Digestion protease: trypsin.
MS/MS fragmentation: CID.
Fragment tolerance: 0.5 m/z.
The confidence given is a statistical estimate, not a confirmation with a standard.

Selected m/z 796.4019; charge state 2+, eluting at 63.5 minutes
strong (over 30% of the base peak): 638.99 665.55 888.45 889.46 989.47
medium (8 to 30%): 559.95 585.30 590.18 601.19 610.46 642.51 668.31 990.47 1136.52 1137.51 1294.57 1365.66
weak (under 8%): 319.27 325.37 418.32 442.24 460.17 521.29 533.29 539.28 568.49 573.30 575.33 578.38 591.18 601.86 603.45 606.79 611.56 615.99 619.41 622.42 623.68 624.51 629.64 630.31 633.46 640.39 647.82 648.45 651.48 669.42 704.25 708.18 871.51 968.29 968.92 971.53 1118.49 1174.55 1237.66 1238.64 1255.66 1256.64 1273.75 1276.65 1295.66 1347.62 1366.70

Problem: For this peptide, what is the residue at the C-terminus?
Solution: Lysine, i.e. K.

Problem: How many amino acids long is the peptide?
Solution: 16 residues.

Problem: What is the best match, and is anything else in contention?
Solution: ILAGTM[Oxidation]TPNSGDVTAK 0.99

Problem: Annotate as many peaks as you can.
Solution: {"888.45": "y9", "989.47": "y10", "638.99": "y13-H2O 2+", "889.46": "y9 13C", "610.46": "y12-H2O 2+", "1136.52": "y11", "990.47": "y10 13C", "1294.57": "y13", "559.95": "y11-H2O 2+", "590.18": "y6", "1365.66": "y14", "1137.51": "y11 13C", "585.30": "b6-H2O", "1237.66": "y12", "418.32": "y4", "1366.70": "y14 13C", "704.25": "b7", "619.41": "y12 2+", "1295.66": "y13 13C", "319.27": "y3", "1273.75": "b13", "647.82": "y13 2+", "1347.62": "y14-H2O", "573.30": "y6-NH3", "603.45": "b6", "533.29": "y5", "575.33": "a6", "1118.49": "y11-H2O", "591.18": "y6 13C", "1238.64": "y12 13C", "871.51": "y9-NH3", "1276.65": "y13-H2O", "1256.64": "b13-NH3", "971.53": "y10-H2O", "1255.66": "b13-H2O", "1174.55": "b12"}

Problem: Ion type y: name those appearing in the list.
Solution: y3, y4, y5, y6, y9, y10, y11, y12, y13 and y14.

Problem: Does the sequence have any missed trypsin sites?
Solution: Missed cleavages: none.